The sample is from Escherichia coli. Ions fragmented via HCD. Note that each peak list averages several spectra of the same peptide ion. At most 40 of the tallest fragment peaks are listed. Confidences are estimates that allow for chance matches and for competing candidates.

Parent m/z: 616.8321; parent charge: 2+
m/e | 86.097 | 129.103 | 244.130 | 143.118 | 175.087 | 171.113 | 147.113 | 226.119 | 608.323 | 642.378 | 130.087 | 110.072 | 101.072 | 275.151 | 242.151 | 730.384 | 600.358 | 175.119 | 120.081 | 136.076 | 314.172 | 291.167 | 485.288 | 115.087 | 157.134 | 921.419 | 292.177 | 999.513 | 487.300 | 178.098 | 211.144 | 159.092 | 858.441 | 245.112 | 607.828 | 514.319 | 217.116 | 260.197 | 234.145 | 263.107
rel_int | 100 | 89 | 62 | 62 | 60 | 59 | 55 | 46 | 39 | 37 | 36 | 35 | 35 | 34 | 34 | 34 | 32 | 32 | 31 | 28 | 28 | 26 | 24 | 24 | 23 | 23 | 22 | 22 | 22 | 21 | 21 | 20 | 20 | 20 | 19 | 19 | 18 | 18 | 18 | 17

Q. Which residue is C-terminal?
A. The residue is lysine (K).

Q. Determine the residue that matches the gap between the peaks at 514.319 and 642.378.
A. That is a gap of 128.059, so it matches glutamine (Q) (residue mass 128.059).

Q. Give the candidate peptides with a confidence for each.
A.
#1 RMLIQWNGSK: firm

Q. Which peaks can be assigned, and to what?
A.
86.097  L/I immonium
101.072  Q immonium
129.103  y1-H2O
130.087  y1-NH3
147.113  y1
159.092  W immonium
217.116  y2-NH3
234.145  y2
291.167  y3
514.319  b4
607.828  precursor-H2O++
608.323  precursor-NH3++
642.378  b5
999.513  b8

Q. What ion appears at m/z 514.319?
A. m/z 514.319 is assigned as b4, that is, the first 4 residues (RMLI), charge 1+.

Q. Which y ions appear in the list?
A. y1, y2 and y3.